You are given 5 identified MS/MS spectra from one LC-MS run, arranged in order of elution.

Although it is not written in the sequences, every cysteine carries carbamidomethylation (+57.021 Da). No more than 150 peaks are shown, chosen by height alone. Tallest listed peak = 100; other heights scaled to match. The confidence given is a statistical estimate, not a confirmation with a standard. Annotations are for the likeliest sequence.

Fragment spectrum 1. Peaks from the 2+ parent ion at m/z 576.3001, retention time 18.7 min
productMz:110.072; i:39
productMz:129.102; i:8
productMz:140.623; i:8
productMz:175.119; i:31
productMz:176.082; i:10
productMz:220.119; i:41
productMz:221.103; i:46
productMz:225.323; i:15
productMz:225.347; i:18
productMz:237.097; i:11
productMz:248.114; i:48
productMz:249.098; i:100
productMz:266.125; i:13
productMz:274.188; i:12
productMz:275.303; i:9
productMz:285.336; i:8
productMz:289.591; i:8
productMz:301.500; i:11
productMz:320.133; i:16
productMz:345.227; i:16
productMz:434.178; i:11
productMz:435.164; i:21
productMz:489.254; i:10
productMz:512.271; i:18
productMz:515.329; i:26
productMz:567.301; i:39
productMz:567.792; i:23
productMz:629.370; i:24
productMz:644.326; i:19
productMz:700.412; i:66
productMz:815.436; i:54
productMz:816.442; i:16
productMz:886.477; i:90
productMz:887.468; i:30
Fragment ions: H immonium 110.072, y1+ 175.119, b2-H2O+ 248.114, b2-NH3+ 249.098, b2+ 266.125, y2+ 274.188, b3-NH3+ 320.133, y3+ 345.227, b4-H2O+ 434.178, b4-NH3+ 435.164, y10++ 512.271, y5+ 515.329, p-H2O++ 567.301, p-NH3++ 567.792, y6+ 629.370, y7+ 700.412, y8+ 815.436, y8+ isotope 816.442, y9+ 886.477
Proposed peptide: QHADANAVAVR [99%]

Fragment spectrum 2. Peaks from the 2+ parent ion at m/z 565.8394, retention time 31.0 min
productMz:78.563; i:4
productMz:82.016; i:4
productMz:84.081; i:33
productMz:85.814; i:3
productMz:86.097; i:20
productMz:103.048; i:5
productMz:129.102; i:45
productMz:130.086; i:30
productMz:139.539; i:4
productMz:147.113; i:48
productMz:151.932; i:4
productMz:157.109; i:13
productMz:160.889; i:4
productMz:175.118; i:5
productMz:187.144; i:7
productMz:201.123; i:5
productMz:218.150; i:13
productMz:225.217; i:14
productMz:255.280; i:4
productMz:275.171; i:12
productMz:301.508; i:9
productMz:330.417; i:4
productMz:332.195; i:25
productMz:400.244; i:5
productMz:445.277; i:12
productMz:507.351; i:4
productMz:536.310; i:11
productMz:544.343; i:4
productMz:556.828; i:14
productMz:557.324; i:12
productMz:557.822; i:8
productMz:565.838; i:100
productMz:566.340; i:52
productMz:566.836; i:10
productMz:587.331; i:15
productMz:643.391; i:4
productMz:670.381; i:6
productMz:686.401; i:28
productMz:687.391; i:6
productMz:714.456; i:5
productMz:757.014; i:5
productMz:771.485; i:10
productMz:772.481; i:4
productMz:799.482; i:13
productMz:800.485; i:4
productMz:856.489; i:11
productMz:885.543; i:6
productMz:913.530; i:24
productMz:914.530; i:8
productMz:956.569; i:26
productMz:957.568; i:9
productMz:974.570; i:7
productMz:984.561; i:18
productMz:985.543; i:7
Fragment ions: K-NH3 immonium 84.081, L/I immonium 86.097, y1-H2O+ 129.102, y1-NH3+ 130.086, y1+ 147.113, y2-NH3+ 201.123, y2+ 218.150, y3+ 275.171, y4+ 332.195, b7++ 400.244, y5+ 445.277, y6+ 544.343, p-H2O++ 556.828, p-H2O++ isotope 557.324, p-H2O++ 2nd isotope 557.822, p++ 565.838, p++ isotope 566.340, b5+ 587.331, b6+ 686.401, y8+ 714.456, a7+ 771.485, a7+ isotope 772.481, b7+ 799.482, b7+ isotope 800.485, b8+ 856.489, b9+ 913.530, b9+ isotope 914.530, a10+ 956.569, a10+ isotope 957.568, y10+ 974.570, b10+ 984.561
Proposed peptide: RPYAVVLGGAK [99%]

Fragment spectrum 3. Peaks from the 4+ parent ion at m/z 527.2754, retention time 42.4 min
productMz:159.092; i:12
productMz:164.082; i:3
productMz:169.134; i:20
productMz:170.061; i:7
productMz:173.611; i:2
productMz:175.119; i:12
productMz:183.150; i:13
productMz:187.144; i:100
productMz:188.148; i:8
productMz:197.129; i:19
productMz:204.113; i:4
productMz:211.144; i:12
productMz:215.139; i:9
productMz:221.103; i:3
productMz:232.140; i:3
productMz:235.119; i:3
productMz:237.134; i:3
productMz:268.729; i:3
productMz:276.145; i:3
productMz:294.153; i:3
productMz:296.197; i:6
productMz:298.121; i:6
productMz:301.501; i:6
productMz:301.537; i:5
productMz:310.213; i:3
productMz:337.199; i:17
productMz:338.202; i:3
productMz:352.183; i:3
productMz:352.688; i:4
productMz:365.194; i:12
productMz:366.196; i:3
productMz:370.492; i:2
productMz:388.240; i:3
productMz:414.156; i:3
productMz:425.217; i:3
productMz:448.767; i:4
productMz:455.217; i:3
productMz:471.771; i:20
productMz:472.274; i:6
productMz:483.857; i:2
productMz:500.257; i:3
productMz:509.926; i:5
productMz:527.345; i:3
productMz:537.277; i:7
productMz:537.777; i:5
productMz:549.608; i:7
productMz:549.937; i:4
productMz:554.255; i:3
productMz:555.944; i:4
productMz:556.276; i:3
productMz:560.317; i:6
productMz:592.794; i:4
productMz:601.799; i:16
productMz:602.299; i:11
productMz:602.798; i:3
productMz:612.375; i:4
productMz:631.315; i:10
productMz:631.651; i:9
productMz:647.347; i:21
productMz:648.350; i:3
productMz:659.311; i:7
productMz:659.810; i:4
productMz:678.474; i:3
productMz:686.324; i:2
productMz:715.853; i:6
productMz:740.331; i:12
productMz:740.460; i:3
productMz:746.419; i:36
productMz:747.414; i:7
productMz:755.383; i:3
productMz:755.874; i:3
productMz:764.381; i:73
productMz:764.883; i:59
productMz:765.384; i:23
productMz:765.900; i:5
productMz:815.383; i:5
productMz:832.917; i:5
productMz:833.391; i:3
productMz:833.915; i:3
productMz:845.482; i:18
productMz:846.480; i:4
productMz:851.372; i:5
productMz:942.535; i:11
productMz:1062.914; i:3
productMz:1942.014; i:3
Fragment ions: W immonium 159.092, y1+ 175.119, int. PI-CO 183.150, a2+ 187.144, a2+ isotope 188.148, b2-H2O+ 197.129, int. PI 211.144, b2+ 215.139, int. HP 235.119, int. VH 237.134, y5++ 352.183, int. AGVH 365.194, int. AGVH isotope 366.196, y3+ 388.240, y4-NH3+ 500.257, y13+++ 509.926, y9++ 537.277, y9++ isotope 537.777, y10-H2O++ 592.794, y10++ 601.799, y10++ isotope 602.299, y10++ 2nd isotope 602.798, y17+++ 631.315, y17+++ isotope 631.651, y11++ 659.311, y11++ isotope 659.810, y12++ 715.853, y13-H2O++ 755.383, y13-NH3++ 755.874, y13++ 764.381, y13++ isotope 764.883, y13++ 2nd isotope 765.384, y6-NH3+ 815.383, y14++ 832.917
Proposed peptide: TIAGVHPIDEGAIEWEGRR [99%]

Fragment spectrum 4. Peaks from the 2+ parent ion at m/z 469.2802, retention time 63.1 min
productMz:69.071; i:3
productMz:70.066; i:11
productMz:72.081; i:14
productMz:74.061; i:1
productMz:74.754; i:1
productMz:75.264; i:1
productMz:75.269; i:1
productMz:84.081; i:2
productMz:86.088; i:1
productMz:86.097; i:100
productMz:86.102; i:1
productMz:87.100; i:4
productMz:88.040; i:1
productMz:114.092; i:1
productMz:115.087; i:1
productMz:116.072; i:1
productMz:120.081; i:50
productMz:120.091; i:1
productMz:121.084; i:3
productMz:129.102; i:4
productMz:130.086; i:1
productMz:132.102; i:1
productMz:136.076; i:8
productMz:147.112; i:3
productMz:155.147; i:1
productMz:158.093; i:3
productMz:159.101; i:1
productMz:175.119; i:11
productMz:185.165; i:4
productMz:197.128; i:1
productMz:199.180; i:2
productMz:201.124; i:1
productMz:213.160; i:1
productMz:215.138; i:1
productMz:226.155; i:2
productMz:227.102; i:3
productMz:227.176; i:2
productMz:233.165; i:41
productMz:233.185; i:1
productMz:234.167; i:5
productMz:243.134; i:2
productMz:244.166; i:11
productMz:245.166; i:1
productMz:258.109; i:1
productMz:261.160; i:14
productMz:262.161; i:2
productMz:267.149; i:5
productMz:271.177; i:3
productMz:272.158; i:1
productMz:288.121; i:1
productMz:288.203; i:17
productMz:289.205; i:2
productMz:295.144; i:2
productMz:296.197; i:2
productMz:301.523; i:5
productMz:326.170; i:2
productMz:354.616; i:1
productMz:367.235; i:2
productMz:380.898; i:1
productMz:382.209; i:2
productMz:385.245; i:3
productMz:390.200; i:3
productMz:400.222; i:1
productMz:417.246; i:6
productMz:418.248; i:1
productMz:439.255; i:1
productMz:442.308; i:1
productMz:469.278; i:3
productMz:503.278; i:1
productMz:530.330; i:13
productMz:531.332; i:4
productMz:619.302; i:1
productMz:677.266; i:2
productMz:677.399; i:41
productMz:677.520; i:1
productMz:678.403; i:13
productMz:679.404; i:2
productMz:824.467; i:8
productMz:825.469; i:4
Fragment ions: L/I immonium 86.097, L/I immonium isotope 87.100, F immonium 120.081, F immonium isotope 121.084, y1-NH3+ 158.093, y1+ 175.119, int. LE-CO 215.138, a2+ 233.165, a2+ isotope 234.167, int. LE 243.134, b2+ 261.160, b2+ isotope 262.161, int. FF-CO 267.149, y2-NH3+ 271.177, y2+ 288.203, y2+ isotope 289.205, int. FF 295.144, int. FLE 390.200, y3-NH3+ 400.222, y3+ 417.246, y3+ isotope 418.248, p++ 469.278, y4+ 530.330, y4+ isotope 531.332, y5+ 677.399, y5+ isotope 678.403, y5+ 2nd isotope 679.404, y6+ 824.467, y6+ isotope 825.469
Proposed peptide: IFFLELR [99%]

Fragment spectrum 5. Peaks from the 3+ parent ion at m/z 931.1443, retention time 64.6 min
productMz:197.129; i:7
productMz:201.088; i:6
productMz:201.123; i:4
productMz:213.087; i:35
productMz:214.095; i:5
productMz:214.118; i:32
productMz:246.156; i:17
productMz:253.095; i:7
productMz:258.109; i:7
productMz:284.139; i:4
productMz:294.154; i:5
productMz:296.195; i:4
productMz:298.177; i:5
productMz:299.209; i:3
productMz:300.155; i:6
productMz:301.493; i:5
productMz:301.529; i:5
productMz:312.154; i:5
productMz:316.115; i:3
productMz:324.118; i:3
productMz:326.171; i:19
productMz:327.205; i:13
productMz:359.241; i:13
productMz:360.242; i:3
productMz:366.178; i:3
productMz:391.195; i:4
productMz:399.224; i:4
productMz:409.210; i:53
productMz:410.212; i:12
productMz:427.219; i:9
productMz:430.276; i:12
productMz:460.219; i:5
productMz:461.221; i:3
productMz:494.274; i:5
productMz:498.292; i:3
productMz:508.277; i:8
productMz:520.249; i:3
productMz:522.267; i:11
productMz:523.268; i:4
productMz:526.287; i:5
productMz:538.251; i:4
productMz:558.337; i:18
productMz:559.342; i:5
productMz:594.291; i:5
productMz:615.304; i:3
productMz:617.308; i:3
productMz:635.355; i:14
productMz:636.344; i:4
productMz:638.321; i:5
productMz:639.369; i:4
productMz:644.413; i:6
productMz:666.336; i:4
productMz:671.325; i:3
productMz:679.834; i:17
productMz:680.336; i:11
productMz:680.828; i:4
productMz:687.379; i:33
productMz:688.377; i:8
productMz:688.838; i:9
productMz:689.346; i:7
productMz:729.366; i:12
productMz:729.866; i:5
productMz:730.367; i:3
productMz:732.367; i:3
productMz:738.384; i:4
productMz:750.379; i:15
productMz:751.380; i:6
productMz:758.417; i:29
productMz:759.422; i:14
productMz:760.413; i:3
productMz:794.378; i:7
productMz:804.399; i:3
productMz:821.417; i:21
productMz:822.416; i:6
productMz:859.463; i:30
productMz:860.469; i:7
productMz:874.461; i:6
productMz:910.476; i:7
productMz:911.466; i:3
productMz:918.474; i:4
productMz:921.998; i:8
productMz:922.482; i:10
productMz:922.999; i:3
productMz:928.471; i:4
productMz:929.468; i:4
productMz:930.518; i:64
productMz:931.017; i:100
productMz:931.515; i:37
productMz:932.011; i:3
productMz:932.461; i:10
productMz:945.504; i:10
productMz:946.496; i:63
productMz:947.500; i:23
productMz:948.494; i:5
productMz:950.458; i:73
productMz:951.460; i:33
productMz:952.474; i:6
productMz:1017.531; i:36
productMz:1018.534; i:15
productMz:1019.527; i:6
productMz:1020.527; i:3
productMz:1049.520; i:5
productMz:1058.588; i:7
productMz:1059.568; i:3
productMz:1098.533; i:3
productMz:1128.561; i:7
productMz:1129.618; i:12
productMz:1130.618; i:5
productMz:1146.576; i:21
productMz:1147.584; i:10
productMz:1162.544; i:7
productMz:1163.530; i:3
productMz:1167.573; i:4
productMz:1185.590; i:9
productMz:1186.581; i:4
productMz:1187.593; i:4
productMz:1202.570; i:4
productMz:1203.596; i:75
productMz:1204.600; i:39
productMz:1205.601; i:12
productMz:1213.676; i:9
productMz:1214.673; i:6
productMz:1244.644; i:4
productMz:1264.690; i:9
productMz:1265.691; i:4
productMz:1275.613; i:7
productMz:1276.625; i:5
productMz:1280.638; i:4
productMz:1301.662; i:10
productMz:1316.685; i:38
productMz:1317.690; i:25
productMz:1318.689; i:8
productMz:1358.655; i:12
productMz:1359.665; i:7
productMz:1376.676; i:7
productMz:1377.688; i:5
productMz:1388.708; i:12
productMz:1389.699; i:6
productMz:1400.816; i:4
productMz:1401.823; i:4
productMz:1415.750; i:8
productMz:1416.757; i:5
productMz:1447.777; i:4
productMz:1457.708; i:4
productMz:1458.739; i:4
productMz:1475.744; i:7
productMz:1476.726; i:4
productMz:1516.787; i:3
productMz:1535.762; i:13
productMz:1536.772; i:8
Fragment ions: int. AE 201.088, int. TV 201.123, int. PD 213.087, y2+ 246.156, int. HD 253.095, int. EQ 258.109, b3+ 294.154, int. LDA 300.155, int. DAE 316.115, int. PDL 326.171, y3+ 359.241, y3+ isotope 360.242, int. HDL 366.178, int. VIGE 399.224, int. PDLT 427.219, y4+ 430.276, a5+ 494.274, b5+ 522.267, b5+ isotope 523.268, int. PDLTV 526.287, y5+ 558.337, y5+ isotope 559.342, b6+ 635.355, b12++ 638.321, int. PDLTVI 639.369, b13-H2O++ 679.834, b13-H2O++ isotope 680.336, y6+ 687.379, y6+ isotope 688.377, b13++ 688.838, b13++ isotope 689.346, b14-H2O++ 729.366, b14-H2O++ isotope 729.866, b14-H2O++ 2nd isotope 730.367, b7-H2O+ 732.367, b7+ 750.379, b7+ isotope 751.380, y7+ 758.417, y7+ isotope 759.422, b8+ 821.417, b8+ isotope 822.416, y8+ 859.463, y8+ isotope 860.469, y9+ 946.496, y9+ isotope 947.500, b9+ 950.458, b9+ isotope 951.460, y10+ 1017.531, y10+ isotope 1018.534, y11-H2O+ 1128.561, y11+ 1146.576, y11+ isotope 1147.584, b11+ 1162.544, y12-H2O+ 1185.590, y12+ 1203.596, y12+ isotope 1204.600, y12+ 2nd isotope 1205.601, b12+ 1275.613, b12+ isotope 1276.625, y13+ 1316.685, y13+ isotope 1317.690, y13+ 2nd isotope 1318.689, b13-H2O+ 1358.655, b13-H2O+ isotope 1359.665, b13+ 1376.676, b13+ isotope 1377.688, y14+ 1415.750, y14+ isotope 1416.757, b14+ 1475.744, y15+ 1516.787
Proposed peptide: GVHDLLDAEPDLTVIGEASTAEQALAR [99%]

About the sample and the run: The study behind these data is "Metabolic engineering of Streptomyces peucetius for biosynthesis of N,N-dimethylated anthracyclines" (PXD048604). This one is from Streptomyces peucetius subsp. caesius. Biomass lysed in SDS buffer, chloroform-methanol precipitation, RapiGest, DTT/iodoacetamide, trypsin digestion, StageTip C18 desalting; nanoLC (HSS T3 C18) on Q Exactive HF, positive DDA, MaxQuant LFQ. Enzyme used for proteolysis: trypsin. Fragmentation by HCD; spectra measured on Q Exactive HF.